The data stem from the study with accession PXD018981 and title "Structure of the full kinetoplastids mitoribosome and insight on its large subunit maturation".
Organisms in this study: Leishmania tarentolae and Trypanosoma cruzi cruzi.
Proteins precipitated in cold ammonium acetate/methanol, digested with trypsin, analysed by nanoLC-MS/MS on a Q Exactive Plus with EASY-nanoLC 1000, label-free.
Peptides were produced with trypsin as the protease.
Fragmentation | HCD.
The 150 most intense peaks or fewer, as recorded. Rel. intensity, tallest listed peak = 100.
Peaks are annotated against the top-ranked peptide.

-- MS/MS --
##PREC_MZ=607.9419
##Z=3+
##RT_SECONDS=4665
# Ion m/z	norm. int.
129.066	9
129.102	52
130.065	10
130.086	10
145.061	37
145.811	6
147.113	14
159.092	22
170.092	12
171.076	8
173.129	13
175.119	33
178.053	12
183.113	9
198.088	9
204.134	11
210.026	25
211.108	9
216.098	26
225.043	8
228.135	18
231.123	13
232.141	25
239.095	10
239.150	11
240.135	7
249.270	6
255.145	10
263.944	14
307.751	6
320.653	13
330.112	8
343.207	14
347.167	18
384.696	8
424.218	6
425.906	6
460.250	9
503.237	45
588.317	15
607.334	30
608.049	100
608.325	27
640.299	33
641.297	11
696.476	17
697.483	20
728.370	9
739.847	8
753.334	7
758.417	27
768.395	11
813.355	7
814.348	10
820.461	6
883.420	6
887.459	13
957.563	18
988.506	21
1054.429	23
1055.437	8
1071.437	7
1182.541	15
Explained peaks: 175.12 y1 +R, 343.21 y3 +AP, 503.24 y4 +C[Carbamidomethyl], 640.30 y5 +H, 320.65 y5++, 768.40 y6 +K, 384.70 y6++, 883.42 y7 +D, 145.06 b2 +SG, 216.10 b3 +A, 1054.43 b10, 255.15 y2-NH3, 198.09 b3-H2O, 159.09 Imm-W, 641.30 y5 iso1, 1055.44 b10 iso1
Potential peptides:
  SGAEAMALWDKHC[Carbamidomethyl]APR and a sodium ion in place of a proton (+21.982 Da), position not fixed by the fragments (0.90)
Protein: Uncharacterized protein (LtaPh_3007200, A0A640KLP6) | Residues: 133-148 | Species: Leishmania tarentolae | Observed mass: 1820.804 Da